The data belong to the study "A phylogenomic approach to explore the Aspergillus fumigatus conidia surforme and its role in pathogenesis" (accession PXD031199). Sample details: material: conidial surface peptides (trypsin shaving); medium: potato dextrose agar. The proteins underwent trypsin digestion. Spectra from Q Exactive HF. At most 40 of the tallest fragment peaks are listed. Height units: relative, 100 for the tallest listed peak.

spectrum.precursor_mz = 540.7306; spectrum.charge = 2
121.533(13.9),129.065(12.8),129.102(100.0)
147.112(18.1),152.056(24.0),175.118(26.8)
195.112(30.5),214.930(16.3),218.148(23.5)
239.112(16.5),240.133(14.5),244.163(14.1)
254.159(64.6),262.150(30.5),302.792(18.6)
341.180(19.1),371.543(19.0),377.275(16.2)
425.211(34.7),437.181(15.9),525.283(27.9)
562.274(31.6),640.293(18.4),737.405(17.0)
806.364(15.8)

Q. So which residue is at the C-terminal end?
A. Arginine, written R.

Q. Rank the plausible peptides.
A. AGENM(+15.99)HYSR
ID confidence: 0.99

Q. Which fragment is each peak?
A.
129.065  b2
175.118  y1
262.150  y2
425.211  y3
562.274  y4

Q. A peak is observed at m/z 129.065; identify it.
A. m/z 129.065 is due to b2, that is, the first 2 residues (AG), charge 1+.

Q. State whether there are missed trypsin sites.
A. The peptide contains none.

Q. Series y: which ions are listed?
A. y1, y2, y3 and y4.

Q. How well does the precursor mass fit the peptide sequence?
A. m/z calculated: 540.7300. Resulting error: +1.1 ppm.